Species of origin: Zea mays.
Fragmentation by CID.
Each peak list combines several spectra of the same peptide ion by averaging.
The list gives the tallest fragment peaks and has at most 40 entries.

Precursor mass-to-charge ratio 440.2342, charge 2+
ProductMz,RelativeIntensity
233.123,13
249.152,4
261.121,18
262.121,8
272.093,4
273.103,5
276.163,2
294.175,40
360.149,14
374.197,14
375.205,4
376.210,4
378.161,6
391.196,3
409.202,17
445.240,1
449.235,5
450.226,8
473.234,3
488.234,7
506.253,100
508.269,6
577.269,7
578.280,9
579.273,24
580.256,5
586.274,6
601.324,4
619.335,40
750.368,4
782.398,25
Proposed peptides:
* PYIPDFK 0.99
Modifications: none | Calculated monoisotopic mass: 878.4538 Da | Explained intensity: 75%
What each peak is: y2 (294.18) | y3 (409.20) | y4 (506.25) | y5 (619.34) | y6 (782.40) | b2 (261.12) | b3 (374.20) | b5 (586.27) | y2-H2O (276.16) | y3-H2O (391.20) | y4-H2O (488.23) | y5-H2O (601.32) | a2 (233.12) | internal-PDF (360.15) | internal-IPDF (473.23) | b3 isotope (375.21)